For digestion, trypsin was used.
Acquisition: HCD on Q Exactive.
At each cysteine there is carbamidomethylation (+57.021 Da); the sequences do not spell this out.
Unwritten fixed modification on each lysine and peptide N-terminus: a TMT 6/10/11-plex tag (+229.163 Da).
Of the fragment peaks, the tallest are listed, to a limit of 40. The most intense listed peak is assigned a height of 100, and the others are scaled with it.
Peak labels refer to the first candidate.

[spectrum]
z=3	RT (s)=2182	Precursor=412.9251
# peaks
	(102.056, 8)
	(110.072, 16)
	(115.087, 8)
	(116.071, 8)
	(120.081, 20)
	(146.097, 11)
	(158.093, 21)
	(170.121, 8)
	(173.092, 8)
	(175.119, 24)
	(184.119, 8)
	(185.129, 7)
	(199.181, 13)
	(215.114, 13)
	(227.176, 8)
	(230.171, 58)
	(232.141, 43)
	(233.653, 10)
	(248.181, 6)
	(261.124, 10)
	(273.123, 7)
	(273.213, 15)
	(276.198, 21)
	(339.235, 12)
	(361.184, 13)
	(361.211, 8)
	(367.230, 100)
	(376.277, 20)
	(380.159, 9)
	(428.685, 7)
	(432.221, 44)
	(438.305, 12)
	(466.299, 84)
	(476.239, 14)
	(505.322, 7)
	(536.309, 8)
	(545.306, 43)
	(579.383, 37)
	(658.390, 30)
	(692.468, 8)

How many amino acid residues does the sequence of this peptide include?
Residue count: 9.

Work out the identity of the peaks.
y1 +R 175.119, y2 +G 232.141, y3 +E 361.184, y4 +A 432.221, y5 +L 545.306, y6 +I 658.390, b1 +H 367.230, b1++ 184.119, b2 +V 466.299, b2++ 233.653, b3 +I 579.383, b4 +I 692.468, y1-NH3 158.093, y2-NH3 215.114, a1 339.235, a2 438.305, internal LA 185.129, internal II-CO 199.181, internal II 227.176, imm E 102.056, imm H 110.072, tag ion 230.171

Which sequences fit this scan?
HVIILAEGR (almost certain, 99%)

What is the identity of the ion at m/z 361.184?
The signal at m/z 361.184 corresponds to y3, namely the last 3 residues (EGR), charge 1+.

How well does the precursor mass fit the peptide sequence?
Using the theoretical m/z of 412.9257, one obtains an error of -1.5 ppm.

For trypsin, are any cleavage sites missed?
No site was missed.